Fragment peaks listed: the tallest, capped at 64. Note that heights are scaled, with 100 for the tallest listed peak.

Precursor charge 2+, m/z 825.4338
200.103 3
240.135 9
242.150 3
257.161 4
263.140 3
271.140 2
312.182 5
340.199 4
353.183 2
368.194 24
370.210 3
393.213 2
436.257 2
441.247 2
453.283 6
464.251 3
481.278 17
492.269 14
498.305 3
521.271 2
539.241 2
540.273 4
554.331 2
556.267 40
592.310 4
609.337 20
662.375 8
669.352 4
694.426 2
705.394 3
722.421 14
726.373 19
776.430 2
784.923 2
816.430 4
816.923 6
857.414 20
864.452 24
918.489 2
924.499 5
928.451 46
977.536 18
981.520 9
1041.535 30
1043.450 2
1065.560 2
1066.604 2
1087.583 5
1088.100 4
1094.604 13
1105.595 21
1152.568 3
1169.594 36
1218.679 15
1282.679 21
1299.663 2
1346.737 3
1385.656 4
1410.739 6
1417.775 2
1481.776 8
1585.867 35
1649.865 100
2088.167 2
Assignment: PAAQLQIAMGIPM(ox)HR
Assignment confidence: 95%
Modified residues: oxidation on M13
Precursor mass error: -0.7 ppm
Intensity explained: 88%
Bonds covered: 11 of 14
Taxon: Saccharomyces cerevisiae
Residues the ladder does not order: P1-A2, P12-M13, H14-R15
Fragment annotation:
- int(AQ), 200.103
- b3, 240.135
- int(QL), 242.150
- int(AAQ), 271.140
- y2, 312.182
- a4, 340.199
- b4, 368.194
- int(QLQ), 370.210
- int(AQLQ), 441.247
- a5, 453.283
- b5-NH3, 464.251
- b5, 481.278
- y4-CH4SO, 492.269
- y9^2, 521.271
- y4-NH3, 539.241
- y4, 556.267
- b6-NH3, 592.310
- b6, 609.337
- y6-CH4SO, 662.375
- y5, 669.352
- a7, 694.426
- b7-NH3, 705.394
- b7, 722.421
- y6, 726.373
- b8-NH3, 776.430
- precursor-H2O^2, 816.430
- precursor-NH3^2, 816.923
- y7, 857.414
- y8-CH4SO, 864.452
- b9, 924.499
- y8, 928.451
- y9-CH4SO, 977.536
- b10, 981.520
- y9, 1041.535
- a11, 1066.604
- b11, 1094.604
- y10-CH4SO, 1105.595
- y10-NH3, 1152.568
- y10, 1169.594
- y11-CH4SO, 1218.679
- y11, 1282.679
- y12-CH4SO, 1346.737
- y12, 1410.739
- y13-CH4SO, 1417.775
- y13, 1481.776
- precursor, 1649.865

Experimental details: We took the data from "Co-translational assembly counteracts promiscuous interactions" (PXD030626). Taxon: Saccharomyces cerevisiae. Experimental condition: material: affinity pull-down eluate. Protein cleavage by trypsin. These spectra were measured on Orbitrap Fusion Lumos. Fragments with a clear isotope pattern were recalculated as singly charged ions.